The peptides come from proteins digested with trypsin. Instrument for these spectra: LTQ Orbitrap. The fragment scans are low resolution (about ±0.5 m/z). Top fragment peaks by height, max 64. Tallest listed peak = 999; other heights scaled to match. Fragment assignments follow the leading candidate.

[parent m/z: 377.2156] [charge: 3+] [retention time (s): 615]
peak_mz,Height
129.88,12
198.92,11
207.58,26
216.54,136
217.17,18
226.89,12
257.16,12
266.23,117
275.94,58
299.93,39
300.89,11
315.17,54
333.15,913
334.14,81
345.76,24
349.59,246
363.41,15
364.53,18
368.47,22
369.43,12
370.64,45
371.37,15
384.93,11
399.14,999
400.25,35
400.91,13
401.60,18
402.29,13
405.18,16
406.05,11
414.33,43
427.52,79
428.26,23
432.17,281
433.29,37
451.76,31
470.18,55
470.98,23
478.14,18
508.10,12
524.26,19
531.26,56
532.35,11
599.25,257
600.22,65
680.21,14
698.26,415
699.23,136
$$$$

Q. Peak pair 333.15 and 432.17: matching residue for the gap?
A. The spacing of 99.02 matches valine (V), whose residue mass is 99.07.

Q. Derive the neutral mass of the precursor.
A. 1128.625 Da [(m/z − 1.00728) × 3].

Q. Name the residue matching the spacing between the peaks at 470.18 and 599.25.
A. Between the peaks lies a gap of 129.07, matching glutamate (E), for which the residue mass is 129.04.

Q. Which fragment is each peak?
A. 333.15 = y3; 432.17 = y4; 216.54 = y4 2+; 531.26 = y5; 266.23 = y5 2+; 470.18 = b4; 599.25 = b5; 698.26 = b6; 349.59 = b6 2+; 399.14 = b7 2+; 315.17 = y3-H2O; 433.29 = y4 isotope; 470.98 = b4 isotope; 532.35 = y5 isotope; 600.22 = b5 isotope; 699.23 = b6 isotope

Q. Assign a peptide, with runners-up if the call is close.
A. RVDVEVVGTR
Confidence: confident

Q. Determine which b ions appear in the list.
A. b4, b5, b6 and b7.